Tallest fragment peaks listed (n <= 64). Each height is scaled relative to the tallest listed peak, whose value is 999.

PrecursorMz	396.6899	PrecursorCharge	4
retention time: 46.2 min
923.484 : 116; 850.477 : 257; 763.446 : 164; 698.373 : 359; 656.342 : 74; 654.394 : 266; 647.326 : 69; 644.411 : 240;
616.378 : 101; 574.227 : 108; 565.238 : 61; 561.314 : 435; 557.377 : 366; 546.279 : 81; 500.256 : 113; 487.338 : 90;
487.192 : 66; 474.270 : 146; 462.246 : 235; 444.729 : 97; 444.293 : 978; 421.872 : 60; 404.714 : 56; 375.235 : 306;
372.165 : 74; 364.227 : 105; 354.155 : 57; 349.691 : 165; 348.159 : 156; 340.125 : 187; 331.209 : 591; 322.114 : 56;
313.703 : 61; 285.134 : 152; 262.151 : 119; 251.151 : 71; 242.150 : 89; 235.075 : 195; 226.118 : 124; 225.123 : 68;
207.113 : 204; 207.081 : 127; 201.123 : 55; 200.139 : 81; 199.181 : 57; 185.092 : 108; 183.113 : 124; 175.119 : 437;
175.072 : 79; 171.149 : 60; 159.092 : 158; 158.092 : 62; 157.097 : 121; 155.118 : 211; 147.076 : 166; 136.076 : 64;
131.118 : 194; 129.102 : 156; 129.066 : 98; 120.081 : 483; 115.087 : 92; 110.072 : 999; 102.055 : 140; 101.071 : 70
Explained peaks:
y1 +R: 175.12
y2 +S: 262.15
y3 +L: 375.24
y4 +W: 561.31
y5 +H: 698.37
y5++: 349.69
y7 +PQ: 923.48
y7++: 462.25
b2 +SS: 175.07
y1-NH3: 158.09
y6-H2O++: 404.71
a2: 147.08
internal-HSD-H2O: 322.11
internal-HSD: 340.13
internal-SFH-H2O: 354.16
internal-SFH: 372.17
internal-FHSD: 487.19
immonium Q: 101.07
immonium H: 110.07
immonium F: 120.08
immonium W: 159.09
Interpretation: SSFHSDPQHWLSR (prob. 0.99)
Elemental formula: C70H98N22O21
Theoretical neutral mass: 1582.7277 Da
Error: +1.8 ppm
Matched intensity: 41%
Backbone bonds with an ion: 7 of 12
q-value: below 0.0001
Source protein: Specifically androgen-regulated gene protein (SARG, Q9BW04)
Residues: 312-324
Precursor neutral mass: 1582.730 Da
Order not fixed by the main ion series: F3-D6, P7-Q8

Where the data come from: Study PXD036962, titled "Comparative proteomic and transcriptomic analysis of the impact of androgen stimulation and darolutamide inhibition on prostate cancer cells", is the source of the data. The sample is from Homo sapiens. The sample: strain: VCaP; material: prostate cancer cell line. Proteins were proteolysed with trypsin. The mass spectrometer used was Q Exactive Plus, with HCD as the fragmentation method.